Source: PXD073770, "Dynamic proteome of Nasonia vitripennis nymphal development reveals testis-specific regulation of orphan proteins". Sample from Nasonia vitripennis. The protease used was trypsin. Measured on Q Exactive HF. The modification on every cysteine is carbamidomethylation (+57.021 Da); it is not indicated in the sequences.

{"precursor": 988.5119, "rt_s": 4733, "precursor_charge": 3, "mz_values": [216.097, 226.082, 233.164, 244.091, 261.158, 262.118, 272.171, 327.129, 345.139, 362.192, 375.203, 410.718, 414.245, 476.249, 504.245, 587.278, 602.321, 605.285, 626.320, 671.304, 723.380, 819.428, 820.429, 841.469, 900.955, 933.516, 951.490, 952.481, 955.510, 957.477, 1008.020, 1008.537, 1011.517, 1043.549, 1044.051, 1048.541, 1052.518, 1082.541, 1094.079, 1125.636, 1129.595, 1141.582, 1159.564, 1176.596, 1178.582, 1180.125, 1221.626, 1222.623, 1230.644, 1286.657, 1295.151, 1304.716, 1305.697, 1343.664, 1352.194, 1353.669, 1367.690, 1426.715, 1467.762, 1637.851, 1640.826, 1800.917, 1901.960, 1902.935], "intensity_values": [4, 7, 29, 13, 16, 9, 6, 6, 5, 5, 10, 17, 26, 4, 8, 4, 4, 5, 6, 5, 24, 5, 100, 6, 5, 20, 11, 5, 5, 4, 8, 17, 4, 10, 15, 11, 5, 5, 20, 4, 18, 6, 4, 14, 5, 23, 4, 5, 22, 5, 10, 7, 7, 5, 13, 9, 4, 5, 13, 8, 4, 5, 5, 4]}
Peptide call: LFNETTATALTYGIYKQDLPPPDAAPR
Conf.: 99%
Competing matches: none close
Formula: C135H207N33O42
Explained intensity: 83%
Bonds covered: 21 of 26
Residues whose order the peaks leave open: L1-F2, G13-I14, P22-D23, P26-R27
Marked peaks: internal NE-CO = 216.097, internal NE-H2O = 226.082, a(2) = 233.164, internal NE = 244.091, b(2) = 261.158, internal FN = 262.118, y(2) = 272.171, internal NET-H2O = 327.129, internal NET = 345.139, y(7)²⁺ = 362.192, b(3) = 375.203, y(8)²⁺ = 410.718, y(4) = 414.245, a(4) = 476.249, b(4) = 504.245, b(5)-H2O = 587.278, b(5) = 605.285, y(6) = 626.320, y(7) = 723.380, y(15)²⁺ = 819.428, y(8) = 820.429, y(16)²⁺ = 900.955, y(9) = 933.516, y(17)²⁺ = 951.490, y(18)²⁺ = 1008.020, y(19)²⁺ = 1043.549, y(19)²⁺ M+1 = 1044.051, y(10) = 1048.541, y(20)²⁺ = 1094.079, y(21)²⁺ = 1129.595, y(11)-NH3 = 1159.564, y(11) = 1176.596, y(22)²⁺ = 1180.125, y(23)-H2O²⁺ = 1221.626, y(23)²⁺ = 1230.644, y(24)-NH3²⁺ = 1286.657, y(24)²⁺ = 1295.151, y(12) = 1304.716, y(25)-NH3²⁺ = 1343.664, y(25)²⁺ = 1352.194, y(13) = 1467.762, y(15) = 1637.851, y(16) = 1800.917, y(17) = 1901.960